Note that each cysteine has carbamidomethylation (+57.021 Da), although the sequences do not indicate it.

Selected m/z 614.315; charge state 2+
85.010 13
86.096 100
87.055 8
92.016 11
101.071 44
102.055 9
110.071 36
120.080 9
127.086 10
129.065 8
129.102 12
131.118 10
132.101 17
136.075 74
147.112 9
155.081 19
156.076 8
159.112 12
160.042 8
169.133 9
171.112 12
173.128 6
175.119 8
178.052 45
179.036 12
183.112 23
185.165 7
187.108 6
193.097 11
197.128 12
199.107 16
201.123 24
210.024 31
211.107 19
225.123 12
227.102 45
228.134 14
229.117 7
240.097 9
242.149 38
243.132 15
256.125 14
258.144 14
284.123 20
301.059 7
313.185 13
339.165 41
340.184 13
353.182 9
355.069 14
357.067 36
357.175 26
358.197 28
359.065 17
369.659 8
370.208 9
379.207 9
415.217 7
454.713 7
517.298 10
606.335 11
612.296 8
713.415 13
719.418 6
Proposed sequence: EVQLQQSGPEL, secure, 99%
Monoisotopic mass: 1226.6143 Da
Explained intensity: 34%
Backbone bonds with an ion: 5 of 10
Precursor neutral mass: 1226.615 Da
Assigned peaks: 86.096: Imm-L/I, 101.071: Imm-Q, 102.055: a_1, 132.101: y_1, 201.123: a_2, 211.107: b_2-H2O, 229.117: b_2, 243.132: y_2-H2O, 284.123: int. GPE, 339.165: b_3-H2O, 340.184: y_3-H2O, 357.175: b_3, 358.197: y_3, 370.208: int. QLQ, 415.217: y_4, 612.296: y_6-H2O

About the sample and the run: Species of origin: Mus musculus. The study examines how loss of the IQ-motif protein IQCN causes sperm head defects and fertilization failure. Calmodulin was immunoprecipitated from testes of wild-type and Iqcn knockout mice (two per group) and co-precipitated proteins were quantified label-free by LC-MS to find calmodulin-binding proteins altered by IQCN loss. Recorded for this sample: strain: C57BL/6J; material: testis; time: 8 weeks of age; extract: calmodulin immunoprecipitation eluate. Digestion enzyme: trypsin. These spectra were measured on Q Exactive HF. Multiply charged fragments may be listed at their singly charged m/z, since the data were charge-deconvoluted.